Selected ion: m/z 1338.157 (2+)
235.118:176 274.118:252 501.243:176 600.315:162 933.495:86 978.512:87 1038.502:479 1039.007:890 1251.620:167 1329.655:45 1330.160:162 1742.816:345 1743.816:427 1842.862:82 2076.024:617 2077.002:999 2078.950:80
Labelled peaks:
| m/z | ion |
|---|---|
| 235.118 | int(PH) |
| 274.118 | b2 |
| 501.243 | b4 |
| 600.315 | b5 |
| 933.495 | b8 |
| 978.512 | y8 |
| 1038.502 | y18^2+ |
| 1039.007 | y18^2+ M+1 |
| 1251.620 | y11 |
| 1329.655 | parent-NH3^2+ |
| 1742.816 | y15 |
| 1743.816 | y15 M+1 |
| 2076.024 | y18 |
Proposed sequence: SWLNVPHVTQFDSADITELEAFR, probability 0.90
Calculated mass: 2674.3027 Da | Bonds covered: 6 of 22 | Protein match: Acetyltransferase component of pyruvate dehydrogenase complex (aceF, Q88QZ6) | Residues: 337-359 | Precursor neutral mass: 2674.299 Da

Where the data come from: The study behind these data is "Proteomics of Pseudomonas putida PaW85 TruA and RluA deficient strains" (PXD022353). The sample was taken from Pseudomonas putida KT2440. The sample: strain: PaW85 (KT2440 isogenic); material: whole cells; genotype: rluA deletion; medium: M9 glucose + casamino acids; time: mid-log phase. Digest: trypsin. These spectra were measured on LTQ Orbitrap XL.